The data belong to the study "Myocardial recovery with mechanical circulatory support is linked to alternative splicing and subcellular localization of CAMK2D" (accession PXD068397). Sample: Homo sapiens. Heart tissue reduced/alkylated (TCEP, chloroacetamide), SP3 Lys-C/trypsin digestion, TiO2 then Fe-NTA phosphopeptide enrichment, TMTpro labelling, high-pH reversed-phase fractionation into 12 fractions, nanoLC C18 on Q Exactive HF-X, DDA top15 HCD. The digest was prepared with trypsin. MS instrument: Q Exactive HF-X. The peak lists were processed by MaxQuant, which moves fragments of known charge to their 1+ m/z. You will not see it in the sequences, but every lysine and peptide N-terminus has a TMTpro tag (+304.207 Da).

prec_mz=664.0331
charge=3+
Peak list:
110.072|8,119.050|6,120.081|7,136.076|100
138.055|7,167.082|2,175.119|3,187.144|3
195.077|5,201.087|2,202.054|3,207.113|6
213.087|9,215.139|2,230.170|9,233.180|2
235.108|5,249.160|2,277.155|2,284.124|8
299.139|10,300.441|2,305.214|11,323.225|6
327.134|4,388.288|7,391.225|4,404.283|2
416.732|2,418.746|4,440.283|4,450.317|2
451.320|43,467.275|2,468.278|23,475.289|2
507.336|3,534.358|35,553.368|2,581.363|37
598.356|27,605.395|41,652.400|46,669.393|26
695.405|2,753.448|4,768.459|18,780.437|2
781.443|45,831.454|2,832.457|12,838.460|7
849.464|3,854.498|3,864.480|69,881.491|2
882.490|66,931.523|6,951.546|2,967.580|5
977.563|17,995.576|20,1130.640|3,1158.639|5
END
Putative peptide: YLAETLYYAM(+15.99)K [99%]
Elemental formula: C81[13C]14H146N14[15N]4O25S
Matched intensity: 85%
Bond coverage: 10 of 10
Organism: Homo sapiens
Precursor neutral mass: 1989.077 Da
Peptide ends: one end was not made by the enzyme
Fragment ions:
Y immonium 136.076
internal-TL-CO 187.144
internal-AE 201.087
internal-YA-CO 207.113
internal-TL 215.139
internal-YA 235.108
internal-LY-CO 249.160
internal-LY 277.155
internal-YY-CO 299.139
tag ion 305.214
internal-YY 327.134
y4^2 416.732
a1 440.283
y1 451.320
b1 468.278
y2-CH4SO 534.358
a2 553.368
b2 581.363
y2 598.356
y3-CH4SO 605.395
b3 652.400
y3 669.393
a4 753.448
y4-CH4SO 768.459
b4 781.443
y4 832.457
a5 854.498
b5-H2O 864.480
b5 882.490
y5-CH4SO 931.523
a6 967.580
b6-H2O 977.563
b6 995.576
a7 1130.640
b7 1158.639